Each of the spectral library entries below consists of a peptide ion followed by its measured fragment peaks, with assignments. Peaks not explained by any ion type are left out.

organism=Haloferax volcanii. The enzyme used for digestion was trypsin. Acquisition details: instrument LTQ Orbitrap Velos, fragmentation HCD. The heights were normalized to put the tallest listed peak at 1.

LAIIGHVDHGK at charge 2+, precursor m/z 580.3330
110.072 : 1.000 = H immonium
129.103 : 0.088 = y1-H2O
157.135 : 0.540 = a2
185.130 : 0.699 = b2
204.136 : 0.192 = y2
298.214 : 0.147 = b3
308.174 : 0.112 = internal IGH
341.195 : 0.450 = y3
346.680 : 0.107 = y6^2+
352.164 : 0.146 = internal HVD
375.190 : 0.167 = y7^2+
409.186 : 0.175 = internal GHVD
431.734 : 0.141 = y8^2+
456.224 : 0.310 = y4
555.295 : 0.251 = y5
692.352 : 0.136 = y6
731.371 : 0.083 = y7-H2O
749.374 : 0.621 = y7
862.460 : 0.385 = y8
975.536 : 0.096 = y9
Estimated confidence: almost certain, 99%